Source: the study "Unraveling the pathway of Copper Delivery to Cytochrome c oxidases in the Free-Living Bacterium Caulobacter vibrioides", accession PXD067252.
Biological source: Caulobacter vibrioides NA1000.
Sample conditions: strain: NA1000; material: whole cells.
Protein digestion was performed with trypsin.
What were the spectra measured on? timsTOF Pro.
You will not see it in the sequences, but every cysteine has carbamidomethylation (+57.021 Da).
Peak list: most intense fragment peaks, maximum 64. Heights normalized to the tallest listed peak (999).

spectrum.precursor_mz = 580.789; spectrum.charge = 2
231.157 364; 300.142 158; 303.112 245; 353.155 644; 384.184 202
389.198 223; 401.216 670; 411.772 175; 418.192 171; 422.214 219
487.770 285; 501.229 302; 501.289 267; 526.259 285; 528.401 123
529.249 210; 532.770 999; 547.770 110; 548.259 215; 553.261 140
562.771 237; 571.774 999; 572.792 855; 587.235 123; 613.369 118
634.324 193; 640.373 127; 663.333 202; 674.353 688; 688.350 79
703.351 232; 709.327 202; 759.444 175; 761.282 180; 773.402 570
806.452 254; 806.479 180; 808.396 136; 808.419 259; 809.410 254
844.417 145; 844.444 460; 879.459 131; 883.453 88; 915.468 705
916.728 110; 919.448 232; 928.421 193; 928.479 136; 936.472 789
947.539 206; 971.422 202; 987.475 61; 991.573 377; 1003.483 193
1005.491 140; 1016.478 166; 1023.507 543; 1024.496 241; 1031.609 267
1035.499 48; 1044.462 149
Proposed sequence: HSGAVYANWR (strong, 90%)
Calculated monoisotopic mass: 1159.5523 Da | Intensity explained: 22% | Bonds covered: 4 of 9 | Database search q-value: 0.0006 | Protein match: TonB-dependent receptor (CCNA_01585, A0A0H3C7T0) | Order not fixed by the main ion series: V5-R10
Fragment ions:
231.157 364 (none); 300.142 158 (none); 303.112 245 (none); 353.155 644 (b4); 384.184 202 (none)
389.198 223 (none); 401.216 670 (none); 411.772 175 (none); 418.192 171 (none); 422.214 219 (none)
487.770 285 (none); 501.229 302 (none); 501.289 267 (none); 526.259 285 (none); 528.401 123 (none)
529.249 210 (y4-NH3); 532.770 999 (none); 547.770 110 (none); 548.259 215 (none); 553.261 140 (none)
562.771 237 (none); 571.774 999 (p-H2O++); 572.792 855 (none); 587.235 123 (none); 613.369 118 (none)
634.324 193 (none); 640.373 127 (none); 663.333 202 (none); 674.353 688 (none); 688.350 79 (none)
703.351 232 (none); 709.327 202 (none); 759.444 175 (none); 761.282 180 (none); 773.402 570 (none)
806.452 254 (none); 806.479 180 (none); 808.396 136 (none); 808.419 259 (y6); 809.410 254 (none)
844.417 145 (none); 844.444 460 (none); 879.459 131 (y7); 883.453 88 (none); 915.468 705 (none)
916.728 110 (none); 919.448 232 (y8-NH3); 928.421 193 (none); 928.479 136 (none); 936.472 789 (y8)
947.539 206 (none); 971.422 202 (none); 987.475 61 (none); 991.573 377 (none); 1003.483 193 (none)
1005.491 140 (y9-H2O); 1016.478 166 (none); 1023.507 543 (y9); 1024.496 241 (none); 1031.609 267 (none)
1035.499 48 (none); 1044.462 149 (none)